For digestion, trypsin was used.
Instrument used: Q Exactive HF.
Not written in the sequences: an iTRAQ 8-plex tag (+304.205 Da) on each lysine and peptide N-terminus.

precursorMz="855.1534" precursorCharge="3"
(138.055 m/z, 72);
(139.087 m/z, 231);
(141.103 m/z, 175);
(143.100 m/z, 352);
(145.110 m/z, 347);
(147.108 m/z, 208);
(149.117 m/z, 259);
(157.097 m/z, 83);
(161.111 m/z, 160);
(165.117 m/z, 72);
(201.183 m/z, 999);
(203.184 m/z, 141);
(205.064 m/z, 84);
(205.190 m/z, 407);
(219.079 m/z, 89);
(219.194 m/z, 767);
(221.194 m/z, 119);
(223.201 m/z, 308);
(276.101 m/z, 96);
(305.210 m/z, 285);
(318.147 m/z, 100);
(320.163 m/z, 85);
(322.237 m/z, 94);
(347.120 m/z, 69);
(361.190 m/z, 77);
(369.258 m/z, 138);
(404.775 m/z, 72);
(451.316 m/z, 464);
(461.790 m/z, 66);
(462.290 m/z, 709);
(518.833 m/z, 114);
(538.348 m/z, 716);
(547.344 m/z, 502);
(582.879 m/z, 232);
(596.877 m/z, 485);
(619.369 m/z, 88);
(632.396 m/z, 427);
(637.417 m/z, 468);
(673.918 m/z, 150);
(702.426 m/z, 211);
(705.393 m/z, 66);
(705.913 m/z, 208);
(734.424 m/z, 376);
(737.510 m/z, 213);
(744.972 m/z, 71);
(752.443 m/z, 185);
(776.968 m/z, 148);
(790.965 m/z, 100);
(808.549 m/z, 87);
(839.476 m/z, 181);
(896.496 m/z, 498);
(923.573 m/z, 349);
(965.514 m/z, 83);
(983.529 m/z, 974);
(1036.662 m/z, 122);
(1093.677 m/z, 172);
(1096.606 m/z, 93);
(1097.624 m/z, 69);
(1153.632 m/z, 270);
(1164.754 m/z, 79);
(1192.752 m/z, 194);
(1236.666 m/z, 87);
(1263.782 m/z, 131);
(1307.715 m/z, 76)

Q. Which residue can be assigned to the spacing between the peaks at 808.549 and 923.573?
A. For a gap of 115.024, the match is aspartate (D), with residue mass 115.027.

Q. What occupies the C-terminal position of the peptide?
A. K, that is, lysine.

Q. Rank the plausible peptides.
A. KADIGVAM(ox)GISGSDVSK
Estimated confidence: near certain, 99%

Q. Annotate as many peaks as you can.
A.
int(GV) 157.097
int(M(ox)G) 205.064
int(AM(ox)) 219.079
int(AM(ox)G) 276.101
intact tag 305.210
int(VAM(ox)) 318.147
int(SGSD) 347.120
b1²⁺ 369.258
b2²⁺ 404.775
y1 451.316
b3²⁺ 462.290
b4²⁺ 518.833
y2 538.348
b5²⁺ 547.344
b6²⁺ 596.877
b7²⁺ 632.396
y3 637.417
b8²⁺ 705.913
b9²⁺ 734.424
b1 737.510
y4 752.443
b10²⁺ 790.965
b2 808.549
y5 839.476
y6 896.496
b3 923.573
y7-H2O 965.514
y7 983.529
b4 1036.662
b5 1093.677
y8 1096.606
y9 1153.632
a6 1164.754
b6 1192.752
y10-CH4SO 1236.666
b7 1263.782
y11-CH4SO 1307.715

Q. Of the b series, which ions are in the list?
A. b1, b2, b3, b4, b5, b6, b7, b8, b9 and b10.

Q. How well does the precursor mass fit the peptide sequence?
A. Error in ppm: -2.8 (calculated m/z 855.1558).

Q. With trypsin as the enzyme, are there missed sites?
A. 1 missed, following K1.

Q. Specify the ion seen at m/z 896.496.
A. At m/z 896.496 the ion is y6, which denotes the last 6 residues (GSDVSK), charge 1+.